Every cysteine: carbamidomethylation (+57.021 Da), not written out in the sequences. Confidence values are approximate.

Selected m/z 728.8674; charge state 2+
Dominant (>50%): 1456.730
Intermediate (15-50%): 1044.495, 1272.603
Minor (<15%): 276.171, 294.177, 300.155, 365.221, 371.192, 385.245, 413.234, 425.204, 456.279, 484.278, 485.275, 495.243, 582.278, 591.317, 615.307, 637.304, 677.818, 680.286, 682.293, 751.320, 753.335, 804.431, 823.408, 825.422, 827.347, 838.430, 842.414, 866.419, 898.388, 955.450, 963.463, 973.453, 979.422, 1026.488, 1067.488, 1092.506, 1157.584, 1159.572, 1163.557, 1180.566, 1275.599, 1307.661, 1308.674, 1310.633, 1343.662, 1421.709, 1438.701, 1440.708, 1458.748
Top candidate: LADLAMNHPEAFK
Confidence: 0.99
Other contenders: n/a
Modifications: none | Calculated mass: 1455.7180 Da | Share of listed intensity explained: 78% | Cleavages seen: 11 of 12 | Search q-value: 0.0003 | From protein: Large ribosomal subunit protein bL20 (rplT, A5FP04) | Residues: 95-107 | Observed mass: 1455.720 Da | Peptide ends: one end was not made by the enzyme
Labelled peaks:
  276.171 y2-H2O
  294.177 y2
  300.155 b3
  365.221 y3
  371.192 internal-ADLA
  385.245 a4
  413.234 b4
  425.204 b8-NH3++
  456.279 a5
  484.278 b5
  582.278 b11++
  591.317 y5
  615.307 b6
  842.414 y7
  866.419 b8
  955.450 y8-H2O
  963.463 b9
  973.453 y8
  1026.488 y9-H2O
  1044.495 y9
  1092.506 b10
  1157.584 y10
  1163.557 b11
  1272.603 y11
  1310.633 b12
  1343.662 y12
  1456.730 prec

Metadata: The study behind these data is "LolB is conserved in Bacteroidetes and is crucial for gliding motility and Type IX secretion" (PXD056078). This sample is of Flavobacterium johnsoniae origin. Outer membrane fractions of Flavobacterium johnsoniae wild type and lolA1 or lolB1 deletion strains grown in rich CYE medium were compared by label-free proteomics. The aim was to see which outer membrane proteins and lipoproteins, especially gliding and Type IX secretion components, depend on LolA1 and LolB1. Protein cleavage by trypsin. The instrument was timsTOF Pro.